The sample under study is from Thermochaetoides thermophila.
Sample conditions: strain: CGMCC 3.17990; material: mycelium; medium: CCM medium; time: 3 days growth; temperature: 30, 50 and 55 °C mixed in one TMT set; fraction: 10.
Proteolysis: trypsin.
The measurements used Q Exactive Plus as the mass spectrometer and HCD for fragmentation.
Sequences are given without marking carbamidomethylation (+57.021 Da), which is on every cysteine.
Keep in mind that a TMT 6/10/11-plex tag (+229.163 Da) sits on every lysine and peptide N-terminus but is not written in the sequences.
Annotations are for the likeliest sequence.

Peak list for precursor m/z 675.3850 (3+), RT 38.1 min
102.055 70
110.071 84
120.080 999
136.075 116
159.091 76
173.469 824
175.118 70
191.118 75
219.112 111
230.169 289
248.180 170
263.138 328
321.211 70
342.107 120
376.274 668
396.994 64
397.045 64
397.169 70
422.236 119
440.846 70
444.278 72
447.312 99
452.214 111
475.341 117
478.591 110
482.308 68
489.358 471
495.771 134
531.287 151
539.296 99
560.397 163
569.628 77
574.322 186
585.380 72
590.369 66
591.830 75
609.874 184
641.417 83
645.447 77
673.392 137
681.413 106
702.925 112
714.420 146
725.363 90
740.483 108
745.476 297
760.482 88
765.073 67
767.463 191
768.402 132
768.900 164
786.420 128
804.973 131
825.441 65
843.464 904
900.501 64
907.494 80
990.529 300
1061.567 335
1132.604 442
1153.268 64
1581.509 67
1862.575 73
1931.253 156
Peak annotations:
immonium F: 120.080
b5: 843.464
y1: 376.274
y2: 489.358
b8: 1132.604
b7: 1061.567
b6: 990.529
y5: 745.476
whole tag: 230.169
y3: 560.397
b4: 714.420
int FA: 219.112
int FA-CO: 191.118
b3: 585.380
immonium E: 102.055
Proposed sequence: IELEEFAAFANALK (very high)
Molecular formula: C89[13C]8H152N18[15N]2O26; Calculated mass: 2023.1396 Da; Precursor mass error: -3.2 ppm; Matched intensity: 47%; Backbone bonds with an ion: 10 of 13; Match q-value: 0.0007; Protein: 1,3-beta-glucanosyltransferase (CTHT_0035460, G0S6S8); Location: 324-337; Taxon: Chaetomium thermophilum; Neutral mass: 2023.133 Da